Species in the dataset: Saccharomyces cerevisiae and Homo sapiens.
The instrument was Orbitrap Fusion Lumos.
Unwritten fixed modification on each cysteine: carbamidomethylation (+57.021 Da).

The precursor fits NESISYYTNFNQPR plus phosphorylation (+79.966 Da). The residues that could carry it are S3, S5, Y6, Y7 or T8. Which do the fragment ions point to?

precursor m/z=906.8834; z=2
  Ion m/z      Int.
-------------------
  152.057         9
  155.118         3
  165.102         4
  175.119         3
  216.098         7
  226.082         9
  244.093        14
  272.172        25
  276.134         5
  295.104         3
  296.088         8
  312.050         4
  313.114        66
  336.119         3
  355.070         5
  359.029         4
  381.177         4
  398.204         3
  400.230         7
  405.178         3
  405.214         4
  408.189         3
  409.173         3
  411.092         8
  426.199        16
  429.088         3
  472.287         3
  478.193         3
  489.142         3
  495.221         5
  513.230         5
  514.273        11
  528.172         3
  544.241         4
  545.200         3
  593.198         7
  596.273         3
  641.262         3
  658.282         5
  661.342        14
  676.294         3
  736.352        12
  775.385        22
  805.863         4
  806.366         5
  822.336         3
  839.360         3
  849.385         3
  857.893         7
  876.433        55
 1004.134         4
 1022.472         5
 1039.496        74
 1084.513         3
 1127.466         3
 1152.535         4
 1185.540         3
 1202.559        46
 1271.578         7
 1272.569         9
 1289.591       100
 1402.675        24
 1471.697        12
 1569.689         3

The evidence from b(3) at 411.092, y(10) at 1289.591 and y(11) at 1402.675 fits S3 and not S5. S3 accounts for y(9) at 1202.559, y(10) at 1289.591 and y(11) at 1402.675, which Y6 cannot do. The ions y(8) at 1039.496, y(9) at 1202.559 and y(10) at 1289.591 fit S3 and not Y7. The position is S3, as in NES(+79.97)ISYYTNFNQPR.

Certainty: almost certain, 99%
Annotation:
y(1): 175.119
a(2): 216.098
b(2)-H2O: 226.082
b(2): 244.093
y(2): 272.172
b(3)-H3PO4: 313.114
y(3): 400.230
b(3): 411.092
b(4)-H3PO4: 426.199
b(5)-H3PO4: 513.230
y(4): 514.273
b(5)-H2O: 593.198
y(5): 661.342
b(6)-H3PO4: 676.294
y(12)-H3PO4 2+: 736.352
y(6): 775.385
b(7)-H3PO4: 839.360
precursor-H3PO4 2+: 857.893
y(7): 876.433
y(8)-NH3: 1022.472
y(8): 1039.496
y(9)-NH3: 1185.540
y(9): 1202.559
y(10)-H2O: 1271.578
y(10)-NH3: 1272.569
y(10): 1289.591
y(11): 1402.675
y(12)-H3PO4: 1471.697